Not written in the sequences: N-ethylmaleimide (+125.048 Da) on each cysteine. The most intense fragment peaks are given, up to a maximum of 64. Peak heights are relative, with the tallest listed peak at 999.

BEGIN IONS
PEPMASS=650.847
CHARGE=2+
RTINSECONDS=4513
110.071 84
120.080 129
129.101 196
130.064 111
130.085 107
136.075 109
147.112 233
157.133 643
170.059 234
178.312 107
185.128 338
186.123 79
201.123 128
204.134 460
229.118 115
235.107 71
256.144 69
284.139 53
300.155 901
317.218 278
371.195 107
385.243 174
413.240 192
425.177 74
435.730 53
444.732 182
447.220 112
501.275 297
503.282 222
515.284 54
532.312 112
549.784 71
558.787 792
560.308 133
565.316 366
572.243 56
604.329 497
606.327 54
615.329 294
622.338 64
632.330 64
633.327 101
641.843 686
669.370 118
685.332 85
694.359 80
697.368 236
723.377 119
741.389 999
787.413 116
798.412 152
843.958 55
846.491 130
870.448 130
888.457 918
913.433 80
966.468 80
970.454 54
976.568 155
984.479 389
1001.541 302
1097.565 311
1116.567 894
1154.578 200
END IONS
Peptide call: ALDLFHTGELGK
Confidence in the match: almost certain
Mods: none | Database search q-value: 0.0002 | Measured neutral mass: 1299.679 Da | Cleavage: one end was not made by the enzyme | Residues the ladder does not order: G8-E9
Fragment assignments:
imm(H): 110.071
imm(F): 120.080
y1-H2O: 129.101
y1-NH3: 130.085
y1: 147.112
a2: 157.133
b2: 185.128
y2-H2O: 186.123
LD-CO internal: 201.123
y2: 204.134
LD internal: 229.118
b3: 300.155
y3: 317.218
y7^2+: 371.195
a4: 385.243
b4: 413.240
HTGE internal: 425.177
y8-H2O^2+: 435.730
y8^2+: 444.732
y9^2+: 501.275
y5: 503.282
a5: 532.312
y10-H2O^2+: 549.784
y10^2+: 558.787
b5: 560.308
y6: 604.329
y11-H2O^2+: 606.327
y11^2+: 615.329
precursor-H2O^2+: 641.843
a6: 669.370
b6: 697.368
y7-H2O: 723.377
y7: 741.389
b7: 798.412
y8-H2O: 870.448
y8: 888.457
b9-H2O: 966.468
b9: 984.479
y9: 1001.541
b10: 1097.565
y10: 1116.567
b11: 1154.578

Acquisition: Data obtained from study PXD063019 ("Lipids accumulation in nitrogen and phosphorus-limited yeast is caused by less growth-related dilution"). Species listed for the study: Yarrowia lipolytica and Rhodotorula toruloides. The sample: strain: IFO0880; material: cells; method: label-free data-dependent acquisition, Orbitrap Fusion Lumos. Proteins were digested with trypsin. Acquired with HCD fragmentation.